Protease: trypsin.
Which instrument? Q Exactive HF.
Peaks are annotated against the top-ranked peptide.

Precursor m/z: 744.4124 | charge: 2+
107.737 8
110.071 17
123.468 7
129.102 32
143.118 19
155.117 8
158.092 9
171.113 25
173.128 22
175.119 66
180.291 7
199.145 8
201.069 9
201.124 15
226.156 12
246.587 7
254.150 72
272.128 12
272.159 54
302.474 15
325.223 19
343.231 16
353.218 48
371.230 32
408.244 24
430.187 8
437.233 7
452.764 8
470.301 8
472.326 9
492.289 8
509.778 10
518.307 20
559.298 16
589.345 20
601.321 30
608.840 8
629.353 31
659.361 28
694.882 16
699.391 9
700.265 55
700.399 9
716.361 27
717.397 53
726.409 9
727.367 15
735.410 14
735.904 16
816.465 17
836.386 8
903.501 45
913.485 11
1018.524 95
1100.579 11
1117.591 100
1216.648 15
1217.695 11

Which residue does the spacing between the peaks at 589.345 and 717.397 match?
The match is glutamine (Q): gap 128.052, residue mass 128.059.

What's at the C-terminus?
Arginine (R).

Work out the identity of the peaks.
143.12 [a2], 158.09 [y1-NH3], 171.11 [b2], 173.13 [int TV-CO], 175.12 [y1], 199.15 [int VV], 201.12 [int TV], 254.15 [b3-H2O], 272.16 [b3], 343.23 [a4], 353.22 [b4-H2O], 371.23 [b4], 470.30 [b5], 518.31 [y4], 559.30 [y10 2+], 589.35 [y5], 608.84 [y11 2+], 659.36 [y12 2+], 694.88 [y13 2+], 699.39 [y6-H2O], 717.40 [y6], 735.41 [p-H2O 2+], 735.90 [p-NH3 2+], 816.47 [y7], 903.50 [y8], 1018.52 [y9], 1100.58 [y10-NH3], 1117.59 [y10], 1216.65 [y11]

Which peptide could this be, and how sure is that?
VATVVDSVQASQKR (firm, 99%)

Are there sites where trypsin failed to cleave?
Yes: after K13 (1 in all).

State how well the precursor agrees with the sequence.
Against the calculated m/z of 744.4125, the error is -0.1 ppm.